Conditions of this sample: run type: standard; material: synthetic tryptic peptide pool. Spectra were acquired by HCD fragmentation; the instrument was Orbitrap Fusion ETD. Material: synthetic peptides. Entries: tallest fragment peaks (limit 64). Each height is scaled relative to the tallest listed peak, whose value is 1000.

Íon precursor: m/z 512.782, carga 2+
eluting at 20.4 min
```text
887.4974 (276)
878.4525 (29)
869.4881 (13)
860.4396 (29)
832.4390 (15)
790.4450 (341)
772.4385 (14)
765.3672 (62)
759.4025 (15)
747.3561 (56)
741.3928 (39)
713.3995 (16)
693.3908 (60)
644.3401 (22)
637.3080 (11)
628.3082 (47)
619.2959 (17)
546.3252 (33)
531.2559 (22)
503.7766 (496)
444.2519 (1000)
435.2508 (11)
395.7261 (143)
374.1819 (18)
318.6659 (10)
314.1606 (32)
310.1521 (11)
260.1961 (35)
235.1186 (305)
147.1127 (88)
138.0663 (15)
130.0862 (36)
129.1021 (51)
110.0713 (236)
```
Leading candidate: HPPFGTQIK
Confidence: confident, 99%
Other candidates: none close
Chemical formula: C48H73N13O12
Calculated mass: 1023.5502 Da
Matched intensity: 97%
Backbone bonds with an ion: 7 of 8
Residues whose order the peaks leave open: G5-T6
What each peak is:
  147.1127 y(1)
  260.1961 y(2)
  546.3252 y(5)
  693.3908 y(6)
  790.4450 y(7)
  395.7261 y(7)^2+
  887.4974 y(8)
  444.2519 y(8)^2+
  235.1186 b(2)
  637.3080 b(6)
  765.3672 b(7)
  878.4525 b(8)
  129.1021 y(1)-H2O
  130.0862 y(1)-NH3
  772.4385 y(7)-H2O
  869.4881 y(8)-H2O
  435.2508 y(8)-H2O^2+
  314.1606 b(3)-H2O
  619.2959 b(6)-H2O
  310.1521 b(6)-H2O^2+
  747.3561 b(7)-H2O
  374.1819 b(7)-H2O^2+
  860.4396 b(8)-H2O
  503.7766 prec-H2O^2+
  531.2559 int(PFGTQ)
  628.3082 int(PPFGTQ)
  644.3401 int(PFGTQI)
  110.0713 H immonium